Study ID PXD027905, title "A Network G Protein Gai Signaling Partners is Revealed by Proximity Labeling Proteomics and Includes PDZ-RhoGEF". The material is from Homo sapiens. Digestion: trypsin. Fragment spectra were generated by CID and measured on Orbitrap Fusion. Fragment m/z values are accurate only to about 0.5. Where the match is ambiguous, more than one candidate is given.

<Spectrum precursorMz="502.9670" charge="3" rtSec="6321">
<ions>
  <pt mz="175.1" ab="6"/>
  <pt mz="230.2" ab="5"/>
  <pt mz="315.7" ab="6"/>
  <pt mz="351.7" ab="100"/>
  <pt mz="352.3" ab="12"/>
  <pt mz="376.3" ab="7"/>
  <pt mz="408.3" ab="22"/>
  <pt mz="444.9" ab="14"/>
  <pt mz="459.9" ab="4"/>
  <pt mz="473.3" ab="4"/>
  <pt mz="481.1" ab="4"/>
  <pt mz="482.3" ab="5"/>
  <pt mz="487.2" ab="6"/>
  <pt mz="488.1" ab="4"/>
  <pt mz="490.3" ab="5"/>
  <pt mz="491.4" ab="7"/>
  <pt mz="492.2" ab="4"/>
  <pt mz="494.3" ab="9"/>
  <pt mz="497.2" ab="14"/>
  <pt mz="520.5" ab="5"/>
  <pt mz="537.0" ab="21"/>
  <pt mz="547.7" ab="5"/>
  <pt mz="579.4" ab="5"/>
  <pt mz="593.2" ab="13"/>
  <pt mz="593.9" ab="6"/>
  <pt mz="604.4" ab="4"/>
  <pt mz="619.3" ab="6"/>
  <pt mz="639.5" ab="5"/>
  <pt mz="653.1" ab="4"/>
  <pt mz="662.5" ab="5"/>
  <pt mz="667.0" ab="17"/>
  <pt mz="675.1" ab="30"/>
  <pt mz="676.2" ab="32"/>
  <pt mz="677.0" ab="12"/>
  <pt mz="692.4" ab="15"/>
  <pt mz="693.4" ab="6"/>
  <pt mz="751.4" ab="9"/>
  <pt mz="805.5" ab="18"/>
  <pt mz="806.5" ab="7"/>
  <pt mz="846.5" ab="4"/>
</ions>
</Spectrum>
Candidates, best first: {"[+229.1629]-K[+229.1629]DIPC[+57.0215]IFR": "very strong, 98%"}
Calculated mass: 1505.8794 Da
Cleavages seen: 5 of 7
From protein: Serine/threonine-protein kinase MRCK alpha (CDC42BPA, Q5VT25)
Residues: 1157-1164
Species: Homo sapiens
Fragment annotation: y1 +R = 175.1 | y5 = 692.4 | y6 +I = 805.5 | b2^2 +[+229.1629]-K[+229.1629]D = 351.7 | b3^2 +I = 408.3 | b5^2 +PC[+57.0215] = 537.0 | b6^2 +I = 593.2 | b7^2 +F = 667.0 | precursor-H2O^3 = 497.2 | y5+i = 693.4 | y6+i = 806.5